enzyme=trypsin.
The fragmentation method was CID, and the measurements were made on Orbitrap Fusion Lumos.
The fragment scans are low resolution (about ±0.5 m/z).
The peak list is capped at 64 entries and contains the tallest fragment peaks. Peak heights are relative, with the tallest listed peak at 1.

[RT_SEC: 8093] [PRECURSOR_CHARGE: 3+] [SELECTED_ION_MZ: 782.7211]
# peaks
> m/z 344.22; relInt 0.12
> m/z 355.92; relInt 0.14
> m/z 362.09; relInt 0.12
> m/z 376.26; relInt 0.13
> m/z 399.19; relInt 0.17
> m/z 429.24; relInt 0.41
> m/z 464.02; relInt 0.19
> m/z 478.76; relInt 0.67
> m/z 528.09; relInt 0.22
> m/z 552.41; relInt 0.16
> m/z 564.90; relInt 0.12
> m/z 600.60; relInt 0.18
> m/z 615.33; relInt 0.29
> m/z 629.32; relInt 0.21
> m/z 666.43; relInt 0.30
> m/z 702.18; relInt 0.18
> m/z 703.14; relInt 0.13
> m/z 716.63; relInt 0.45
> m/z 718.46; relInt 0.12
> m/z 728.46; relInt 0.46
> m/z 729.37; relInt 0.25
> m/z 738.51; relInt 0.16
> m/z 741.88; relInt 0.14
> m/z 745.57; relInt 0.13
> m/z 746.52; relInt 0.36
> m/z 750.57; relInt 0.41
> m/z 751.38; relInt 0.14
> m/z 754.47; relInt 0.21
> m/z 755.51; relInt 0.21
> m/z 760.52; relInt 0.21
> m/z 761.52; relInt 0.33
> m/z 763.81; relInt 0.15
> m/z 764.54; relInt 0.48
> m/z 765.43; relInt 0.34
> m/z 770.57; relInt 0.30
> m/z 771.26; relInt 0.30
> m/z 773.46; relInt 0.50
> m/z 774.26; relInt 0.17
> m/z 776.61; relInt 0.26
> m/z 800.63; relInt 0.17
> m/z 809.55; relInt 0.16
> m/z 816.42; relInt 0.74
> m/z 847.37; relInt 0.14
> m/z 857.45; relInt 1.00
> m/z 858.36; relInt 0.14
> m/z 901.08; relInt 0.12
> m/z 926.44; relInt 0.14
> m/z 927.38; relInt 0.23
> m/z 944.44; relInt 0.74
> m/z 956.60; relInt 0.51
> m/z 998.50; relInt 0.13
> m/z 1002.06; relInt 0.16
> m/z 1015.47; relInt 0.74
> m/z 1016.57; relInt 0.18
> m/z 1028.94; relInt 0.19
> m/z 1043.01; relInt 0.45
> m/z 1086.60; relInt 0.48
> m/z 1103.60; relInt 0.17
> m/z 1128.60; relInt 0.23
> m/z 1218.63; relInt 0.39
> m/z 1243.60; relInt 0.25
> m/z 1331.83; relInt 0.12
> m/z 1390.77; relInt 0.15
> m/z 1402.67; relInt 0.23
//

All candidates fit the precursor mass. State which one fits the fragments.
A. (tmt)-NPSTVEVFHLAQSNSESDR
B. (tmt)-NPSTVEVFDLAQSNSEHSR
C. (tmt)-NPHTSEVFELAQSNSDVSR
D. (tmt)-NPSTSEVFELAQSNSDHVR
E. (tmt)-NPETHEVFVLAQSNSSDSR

B; (tmt)-NPSTVEVFDLAQSNSEHSR. Matched b and y fragment ions: 15 for A, 24 for B, 5 for C, 10 for D and 6 for E.

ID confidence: 99%
What each peak is: 399.19 [y3], 615.33 [y5], 729.37 [y6], 816.42 [y7], 944.44 [y8], 1015.47 [y9], 1128.60 [y10], 564.90 [y10(2+)], 1243.60 [y11], 1390.77 [y12], 745.57 [y13(2+)], 1002.06 [y18(2+)], 344.22 [b1], 629.32 [b4], 728.46 [b5], 857.45 [b6], 956.60 [b7], 1103.60 [b8], 1218.63 [b9], 1331.83 [b10], 666.43 [b10(2+)], 1402.67 [b11], 702.18 [b11(2+)], 809.55 [b13(2+)], 1043.01 [b17(2+)], 1086.60 [b18(2+)], 926.44 [y8-18], 927.38 [y8-17], 998.50 [y9-17], 800.63 [b13-18(2+)], 901.08 [b15-18(2+) or y16-18(2+)], 858.36 [b6+i], 1016.57 [y9+i]